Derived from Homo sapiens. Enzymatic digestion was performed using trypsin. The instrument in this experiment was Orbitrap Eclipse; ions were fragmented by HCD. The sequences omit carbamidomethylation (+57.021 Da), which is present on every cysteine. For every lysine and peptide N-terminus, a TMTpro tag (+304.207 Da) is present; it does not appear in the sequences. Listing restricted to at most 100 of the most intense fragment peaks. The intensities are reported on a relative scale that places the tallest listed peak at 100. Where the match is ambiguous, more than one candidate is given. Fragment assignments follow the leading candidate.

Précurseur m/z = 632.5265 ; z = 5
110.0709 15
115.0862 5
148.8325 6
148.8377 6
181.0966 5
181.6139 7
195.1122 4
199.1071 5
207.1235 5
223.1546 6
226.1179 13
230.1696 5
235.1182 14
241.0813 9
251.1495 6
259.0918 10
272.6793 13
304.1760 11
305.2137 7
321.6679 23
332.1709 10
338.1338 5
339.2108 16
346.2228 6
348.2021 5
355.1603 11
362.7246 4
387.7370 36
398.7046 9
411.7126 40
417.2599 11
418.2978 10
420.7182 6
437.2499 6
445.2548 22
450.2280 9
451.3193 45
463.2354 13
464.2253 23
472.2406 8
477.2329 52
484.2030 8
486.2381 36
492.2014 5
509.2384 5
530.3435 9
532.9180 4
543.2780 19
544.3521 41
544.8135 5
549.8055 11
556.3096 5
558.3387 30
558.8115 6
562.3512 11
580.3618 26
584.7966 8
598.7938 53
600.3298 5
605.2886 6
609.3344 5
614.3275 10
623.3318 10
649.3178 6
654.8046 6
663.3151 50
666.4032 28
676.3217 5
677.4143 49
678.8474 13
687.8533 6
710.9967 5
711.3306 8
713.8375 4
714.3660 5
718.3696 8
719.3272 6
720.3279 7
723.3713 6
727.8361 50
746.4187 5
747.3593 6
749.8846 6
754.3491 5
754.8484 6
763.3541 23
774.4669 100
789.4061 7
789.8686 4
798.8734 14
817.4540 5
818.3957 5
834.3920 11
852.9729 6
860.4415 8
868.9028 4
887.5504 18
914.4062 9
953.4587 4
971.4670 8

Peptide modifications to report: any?
Yes. Reportable: phosphorylation on T2.

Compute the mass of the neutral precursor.
3157.596 Da, found by subtracting 1.00728 from the m/z and multiplying the difference by 5.

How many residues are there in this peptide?
The peptide is 22 residues long.

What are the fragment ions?
y1 451.3193, y2 580.3618, y3 677.4143, y3(2+) 339.2108, y4 774.4669, y4(2+) 387.7370, y5 887.5504, y9(2+) 666.4032, y10(2+) 746.4187, y12(2+) 817.4540, y13(2+) 852.9729, b2(2+) 321.6679, b4(2+) 420.7182, b5 971.4670, b5(2+) 486.2381, b7(2+) 598.7938, b8(2+) 663.3151, b9(2+) 727.8361, b10(2+) 763.3541, b11(2+) 798.8734, b12(2+) 834.3920, b13(2+) 914.4062, b16(3+) 720.3279, y2-H2O 562.3512, b2-H3PO4 544.3521, b2-H3PO4(2+) 272.6793, b4-H2O(2+) 411.7126, b5-H2O 953.4587, b5-H3PO4(2+) 437.2499, b5-H2O(2+) 477.2329, b7-H3PO4(2+) 549.8055, b8-NH3(2+) 654.8046, b9-H3PO4(2+) 678.8474, b9-NH3(2+) 719.3272, b10-H3PO4(2+) 714.3660, b10-H2O(2+) 754.3491, b10-NH3(2+) 754.8484, b11-H3PO4(2+) 749.8846, b11-H2O(2+) 789.8686, a2 614.3275, internal-PT-H2O 181.0966, internal-PP 195.1122, internal-PT 199.1071, internal-PH-CO 207.1235, internal-HI-CO 223.1546, internal-PQ 226.1179, internal-PH 235.1182, internal-EE-H2O 241.0813, internal-HI 251.1495, internal-EE 259.0918, internal-PPH 332.1709, internal-PHI 348.2021, internal-PQE 355.1603, internal-PPHI 445.2548, internal-PQEE 484.2030, internal-CPPH 492.2014, internal-PPHIL 558.3387, Imm-H 110.0709, cleaved tag 305.2137

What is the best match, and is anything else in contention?
RT(ph)PTMPQEEAAACPPHILPPEK (almost certain)

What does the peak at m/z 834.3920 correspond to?
Ion: b12(2+). m/z: 834.3920. Corresponds to the first 12 residues (RTPTMPQEEAAA), charge 2+.

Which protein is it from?
Cyclin-dependent kinase 12 (CDK12, Q9NYV4), residues 1243 to 1264.

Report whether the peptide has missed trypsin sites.
1 missed, following R1.